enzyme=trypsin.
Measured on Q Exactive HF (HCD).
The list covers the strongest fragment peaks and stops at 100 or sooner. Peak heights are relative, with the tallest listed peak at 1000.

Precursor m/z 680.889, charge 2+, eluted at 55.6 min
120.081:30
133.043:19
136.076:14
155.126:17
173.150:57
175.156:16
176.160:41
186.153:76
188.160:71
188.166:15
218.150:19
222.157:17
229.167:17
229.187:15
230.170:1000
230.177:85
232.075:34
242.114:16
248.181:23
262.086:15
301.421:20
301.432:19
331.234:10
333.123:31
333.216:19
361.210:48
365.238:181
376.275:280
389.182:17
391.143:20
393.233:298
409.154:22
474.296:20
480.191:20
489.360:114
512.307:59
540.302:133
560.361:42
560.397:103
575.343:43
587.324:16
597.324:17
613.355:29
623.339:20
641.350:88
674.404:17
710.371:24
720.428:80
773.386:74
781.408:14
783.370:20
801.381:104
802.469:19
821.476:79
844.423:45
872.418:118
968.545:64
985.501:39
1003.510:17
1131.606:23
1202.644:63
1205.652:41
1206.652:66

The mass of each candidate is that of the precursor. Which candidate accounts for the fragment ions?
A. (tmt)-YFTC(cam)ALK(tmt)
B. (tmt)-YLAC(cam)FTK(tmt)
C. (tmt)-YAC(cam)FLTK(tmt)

A.

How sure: 99%
Ion assignments: 120.081 = immonium F | 133.043 = immonium C(cam) | 136.076 = immonium Y | 230.170 = whole tag | 232.075 = int(C(cam)A) | 262.086 = int(TC(cam)) | 333.123 = int(TC(cam)A) | 365.238 = a1 | 376.275 = y1 | 391.143 = int(FTC(cam)-H2O) | 393.233 = b1 | 409.154 = int(FTC(cam)) | 480.191 = int(FTC(cam)A) | 489.360 = y2 | 512.307 = a2 | 540.302 = b2 | 560.397 = y3 | 613.355 = a3 | 623.339 = b3-H2O | 641.350 = b3 | 720.428 = y4 | 773.386 = a4 | 783.370 = b4-H2O | 801.381 = b4 | 821.476 = y5 | 844.423 = a5 | 872.418 = b5 | 968.545 = y6 | 985.501 = b6
Likely also present: (tmt)-MLTINPSK(tmt), charge 2, m/z 681.42; its peaks: 474.296 = b2 | 560.361 = y3 | 575.343 = b3 | 674.404 = y4 | 802.469 = b5